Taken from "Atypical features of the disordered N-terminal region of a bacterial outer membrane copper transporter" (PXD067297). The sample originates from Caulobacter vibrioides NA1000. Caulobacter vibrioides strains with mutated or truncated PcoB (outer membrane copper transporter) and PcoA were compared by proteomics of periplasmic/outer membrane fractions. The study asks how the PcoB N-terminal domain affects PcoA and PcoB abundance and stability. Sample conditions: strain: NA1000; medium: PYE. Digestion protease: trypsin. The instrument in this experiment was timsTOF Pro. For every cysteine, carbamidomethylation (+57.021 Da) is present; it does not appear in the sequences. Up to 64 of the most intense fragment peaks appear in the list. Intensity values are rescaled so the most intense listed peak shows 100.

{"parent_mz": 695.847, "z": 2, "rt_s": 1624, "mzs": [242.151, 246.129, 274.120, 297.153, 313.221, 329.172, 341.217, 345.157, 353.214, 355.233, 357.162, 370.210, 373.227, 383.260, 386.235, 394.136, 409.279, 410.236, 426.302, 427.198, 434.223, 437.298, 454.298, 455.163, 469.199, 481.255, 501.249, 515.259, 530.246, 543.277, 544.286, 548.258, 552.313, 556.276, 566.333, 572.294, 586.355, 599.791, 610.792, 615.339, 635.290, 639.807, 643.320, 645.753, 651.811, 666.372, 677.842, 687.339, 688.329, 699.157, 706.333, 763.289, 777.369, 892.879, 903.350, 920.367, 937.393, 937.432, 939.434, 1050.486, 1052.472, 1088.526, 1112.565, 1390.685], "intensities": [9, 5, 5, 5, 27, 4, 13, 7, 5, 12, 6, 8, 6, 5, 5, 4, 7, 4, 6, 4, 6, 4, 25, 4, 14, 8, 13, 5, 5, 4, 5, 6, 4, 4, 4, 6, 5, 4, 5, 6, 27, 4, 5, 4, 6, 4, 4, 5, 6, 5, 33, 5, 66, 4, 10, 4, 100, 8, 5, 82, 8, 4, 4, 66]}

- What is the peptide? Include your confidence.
  IGAVICAASNMQR, firm

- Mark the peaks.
  242.151 -> b3, 274.120 -> IC internal, 313.221 -> a4, 341.217 -> b4, 345.157 -> y6-NH3^2+, 426.302 -> a5, 434.223 -> y3, 454.298 -> b5, 469.199 -> y8^2+, 530.246 -> y4-H2O, 548.258 -> y4, 610.792 -> y11^2+, 635.290 -> y5, 687.339 -> precursor-NH3^2+, 688.329 -> y6-H2O, 706.333 -> y6, 777.369 -> y7, 920.367 -> y8-NH3, 937.393 -> y8, 1050.486 -> y9, 1088.526 -> b11, 1390.685 -> precursor